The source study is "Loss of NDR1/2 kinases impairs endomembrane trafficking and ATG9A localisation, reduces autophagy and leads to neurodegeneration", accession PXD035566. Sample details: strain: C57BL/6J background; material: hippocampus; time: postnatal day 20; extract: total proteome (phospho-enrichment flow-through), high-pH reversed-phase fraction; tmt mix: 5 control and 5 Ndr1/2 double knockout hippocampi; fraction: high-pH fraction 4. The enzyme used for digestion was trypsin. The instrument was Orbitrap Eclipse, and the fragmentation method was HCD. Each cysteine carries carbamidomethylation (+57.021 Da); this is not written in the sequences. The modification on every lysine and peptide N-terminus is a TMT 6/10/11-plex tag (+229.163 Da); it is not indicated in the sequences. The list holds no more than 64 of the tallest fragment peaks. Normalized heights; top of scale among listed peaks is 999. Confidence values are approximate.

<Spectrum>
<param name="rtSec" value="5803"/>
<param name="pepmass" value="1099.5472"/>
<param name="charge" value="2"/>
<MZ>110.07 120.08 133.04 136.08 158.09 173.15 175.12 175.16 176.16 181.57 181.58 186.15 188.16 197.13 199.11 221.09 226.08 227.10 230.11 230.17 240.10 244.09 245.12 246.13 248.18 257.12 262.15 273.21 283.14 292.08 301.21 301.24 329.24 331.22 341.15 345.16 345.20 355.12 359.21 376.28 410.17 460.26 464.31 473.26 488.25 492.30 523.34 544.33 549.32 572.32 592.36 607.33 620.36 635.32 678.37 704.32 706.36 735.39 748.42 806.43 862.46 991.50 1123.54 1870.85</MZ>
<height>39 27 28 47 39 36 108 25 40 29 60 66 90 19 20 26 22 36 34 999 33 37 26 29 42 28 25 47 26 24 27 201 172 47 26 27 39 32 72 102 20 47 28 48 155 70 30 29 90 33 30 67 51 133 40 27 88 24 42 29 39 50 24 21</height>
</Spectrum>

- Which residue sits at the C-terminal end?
  Arginine, symbol R.

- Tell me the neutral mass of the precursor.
  In daltons, 2197.080, from (m/z − 1.00728) × 2.

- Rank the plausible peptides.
  VYGAQNEMCLATQQLSR
Conf.: 0.99

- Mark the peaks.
  230.17 whole tag, 301.24 a1, 329.24 b1, 175.12 y1, 549.32 b3, 492.30 b2, 620.36 b4, 991.50 b7, 136.08 immonium Y, 748.42 b5, 158.09 y1-NH3, 862.46 b6, 592.36 a4, 464.31 a2, 133.04 immonium C(cam), 257.12 internal-GAQ, 345.16 internal-CLA, 245.12 y2-NH3, 262.15 y2

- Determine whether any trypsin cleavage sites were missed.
  None present.

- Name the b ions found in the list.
  b1, b2, b3, b4, b5, b6 and b7.